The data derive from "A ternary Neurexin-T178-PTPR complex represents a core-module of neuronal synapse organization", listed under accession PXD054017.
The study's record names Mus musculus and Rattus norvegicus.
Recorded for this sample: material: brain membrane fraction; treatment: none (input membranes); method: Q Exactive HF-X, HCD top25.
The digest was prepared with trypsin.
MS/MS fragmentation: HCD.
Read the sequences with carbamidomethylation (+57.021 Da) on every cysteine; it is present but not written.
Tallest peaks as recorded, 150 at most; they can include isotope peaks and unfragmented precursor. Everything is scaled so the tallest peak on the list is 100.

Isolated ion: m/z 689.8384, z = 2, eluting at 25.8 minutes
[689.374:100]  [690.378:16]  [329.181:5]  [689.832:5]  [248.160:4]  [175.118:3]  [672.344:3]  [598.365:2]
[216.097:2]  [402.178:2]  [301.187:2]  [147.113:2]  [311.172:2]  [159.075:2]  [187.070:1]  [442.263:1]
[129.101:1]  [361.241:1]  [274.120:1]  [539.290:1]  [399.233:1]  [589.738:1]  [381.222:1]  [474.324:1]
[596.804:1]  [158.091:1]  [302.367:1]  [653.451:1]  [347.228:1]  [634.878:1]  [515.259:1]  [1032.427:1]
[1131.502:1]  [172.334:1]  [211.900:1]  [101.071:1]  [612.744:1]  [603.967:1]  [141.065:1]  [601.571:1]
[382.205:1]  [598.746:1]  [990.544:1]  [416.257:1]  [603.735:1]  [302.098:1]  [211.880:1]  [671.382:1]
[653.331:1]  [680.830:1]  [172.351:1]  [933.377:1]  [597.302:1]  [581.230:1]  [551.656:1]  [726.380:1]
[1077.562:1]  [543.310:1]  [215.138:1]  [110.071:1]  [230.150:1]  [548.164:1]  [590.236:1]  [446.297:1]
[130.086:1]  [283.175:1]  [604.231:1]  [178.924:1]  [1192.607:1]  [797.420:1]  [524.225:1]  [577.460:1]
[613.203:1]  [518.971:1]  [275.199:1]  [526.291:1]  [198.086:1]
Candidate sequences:
  GEDSSDDKVVVTK (confident)
PTMs: none; Formula: C56H95N15O25; Calculated monoisotopic mass: 1377.6624 Da; Precursor mass error: -0.1 ppm; Matched intensity: 13%; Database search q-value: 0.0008; Residues whose order the peaks leave open: G1-E2, S5-V9
Ion assignments:
ion	m/z
y1-H2O	129.101
y1-NH3	130.086
y1	147.113
a2	159.075
b2	187.070
y2-H2O	230.150
y2	248.160
b3	302.098
y3	347.228
DKVV internal	442.263
y4	446.297
y10++	539.290
y11++	596.804
y11++ iso1	597.302
prec-H2O++	680.830
prec++	689.832
b9	933.377
y9	990.544
y10	1077.562
b11	1131.502
y11	1192.607